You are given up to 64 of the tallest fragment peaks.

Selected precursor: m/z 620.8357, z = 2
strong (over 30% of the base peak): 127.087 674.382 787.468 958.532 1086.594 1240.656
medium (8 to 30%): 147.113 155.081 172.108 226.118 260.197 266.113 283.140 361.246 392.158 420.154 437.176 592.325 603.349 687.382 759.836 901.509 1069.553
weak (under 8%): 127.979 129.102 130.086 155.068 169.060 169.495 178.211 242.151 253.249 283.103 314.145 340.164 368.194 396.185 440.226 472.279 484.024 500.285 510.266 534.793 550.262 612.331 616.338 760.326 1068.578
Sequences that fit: {"GPQGNIANQTLK": "very strong, 99%"}
Chemical formula: C52H89N17O18
Monoisotopic mass: 1239.6571 Da
Error: -0.2 ppm
Intensity explained: 75%
Backbone bonds with an ion: 10 of 11
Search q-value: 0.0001
Identified fragments: y9 958.53, y6 674.38, y7 787.47, y10 1086.59, a2 127.09, y8 901.51, y10-NH3 1069.55, y5 603.35, b2 155.08, y3 361.25, int PQ 226.12, b3 283.14, y11^2 592.33, y1 147.11, b3-NH3 266.11, b5-NH3 437.18, y2 260.20, b6-NH3 550.26, y4-NH3 472.28, y10-H2O^2 534.79, y10-H2O 1068.58, y1-H2O 129.10, b4 340.16, int ANQ 314.15, int PQGNI 510.27, y1-NH3 130.09

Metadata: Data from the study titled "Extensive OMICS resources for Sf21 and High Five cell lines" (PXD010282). Species in the dataset: Spodoptera frugiperda and Trichoplusia ni. Recorded for this sample: strain: High Five; material: cells; extract: tryptic peptides, high pH reversed-phase prefractionated; method: MaxQuant Andromeda peak list, HCD FTMS. Digestion of the proteins employed trypsin. Where isotope peaks gave a fragment's charge, it was converted to its singly charged m/z.